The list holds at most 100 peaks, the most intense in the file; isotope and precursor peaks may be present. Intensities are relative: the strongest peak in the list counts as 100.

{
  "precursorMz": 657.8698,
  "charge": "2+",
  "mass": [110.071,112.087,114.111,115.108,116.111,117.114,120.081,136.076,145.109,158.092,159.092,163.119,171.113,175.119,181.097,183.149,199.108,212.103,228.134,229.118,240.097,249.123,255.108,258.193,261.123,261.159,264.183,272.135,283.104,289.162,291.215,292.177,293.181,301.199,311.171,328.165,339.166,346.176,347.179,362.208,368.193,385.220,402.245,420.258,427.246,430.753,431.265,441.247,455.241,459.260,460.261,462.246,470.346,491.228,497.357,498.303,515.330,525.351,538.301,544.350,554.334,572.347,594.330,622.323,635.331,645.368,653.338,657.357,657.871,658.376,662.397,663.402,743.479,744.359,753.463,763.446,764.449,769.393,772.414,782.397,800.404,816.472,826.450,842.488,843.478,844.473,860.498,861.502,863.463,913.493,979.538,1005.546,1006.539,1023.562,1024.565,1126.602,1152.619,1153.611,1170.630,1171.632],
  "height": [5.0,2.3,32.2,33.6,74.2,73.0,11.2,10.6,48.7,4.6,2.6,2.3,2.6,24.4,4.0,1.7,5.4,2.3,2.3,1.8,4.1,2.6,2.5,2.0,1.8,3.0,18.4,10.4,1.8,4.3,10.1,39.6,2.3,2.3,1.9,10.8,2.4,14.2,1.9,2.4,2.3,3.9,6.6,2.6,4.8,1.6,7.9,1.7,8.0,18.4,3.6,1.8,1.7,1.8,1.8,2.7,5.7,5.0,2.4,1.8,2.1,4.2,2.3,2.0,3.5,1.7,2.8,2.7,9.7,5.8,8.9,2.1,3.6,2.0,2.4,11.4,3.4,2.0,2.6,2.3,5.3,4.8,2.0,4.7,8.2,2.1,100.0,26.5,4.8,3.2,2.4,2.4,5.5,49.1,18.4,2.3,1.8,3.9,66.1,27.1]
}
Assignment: (itraq4)-FYPTFLINR
Conf.: 0.99
Calculated monoisotopic mass: 1313.7254 Da
Matched intensity: 79%
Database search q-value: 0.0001
Species: Mus musculus
Neutral mass: 1313.725 Da
Order not fixed by the main ion series: none
Labelled peaks: 112.087 -> Imm-R-17, 114.111 -> reporter ion, 115.108 -> reporter ion, 116.111 -> reporter ion, 117.114 -> reporter ion, 120.081 -> Imm-F, 136.076 -> Imm-Y, 145.109 -> intact tag, 158.092 -> y1-17, 171.113 -> internal PT-28, 175.119 -> y1, 181.097 -> internal PT-18, 199.108 -> internal PT, 228.134 -> internal IN, 249.123 -> internal TF, 261.123 -> internal YP, 261.159 -> internal FL, 264.183 -> a1, 272.135 -> y2-17, 289.162 -> y2, 292.177 -> b1, 293.181 -> b1 13C, 328.165 -> internal PTF-18, 346.176 -> internal PTF, 347.179 -> internal PTF 13C, 362.208 -> internal TFL, 385.220 -> y3-17, 402.245 -> y3, 427.246 -> a2, 430.753 -> y7^2, 455.241 -> b2, 459.260 -> internal PTFL, 460.261 -> internal PTFL 13C, 498.303 -> y4-17, 515.330 -> y4, 572.347 -> internal PTFLI, 635.331 -> b4-18, 645.368 -> y5-17, 653.338 -> b4, 657.871 -> p^2, 658.376 -> p^2 13C, 662.397 -> y5, 663.402 -> y5 13C, 763.446 -> y6, 764.449 -> y6 13C, 772.414 -> a5, 782.397 -> b5-18, 800.404 -> b5, 842.488 -> y7-18, 843.478 -> y7-17, 860.498 -> y7, 861.502 -> y7 13C, 913.493 -> b6, 1005.546 -> y8-18, 1006.539 -> y8-17, 1023.562 -> y8, 1024.565 -> y8 13C

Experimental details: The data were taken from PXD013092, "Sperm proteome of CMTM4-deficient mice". The sample was obtained from Mus musculus. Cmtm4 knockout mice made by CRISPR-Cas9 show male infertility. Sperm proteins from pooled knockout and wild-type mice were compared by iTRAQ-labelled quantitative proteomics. Conditions of this sample: material: sperm; itraq mix: Cmtm4 knockout and wild type. Peptides were produced with trypsin as the protease. Instrument = Q Exactive.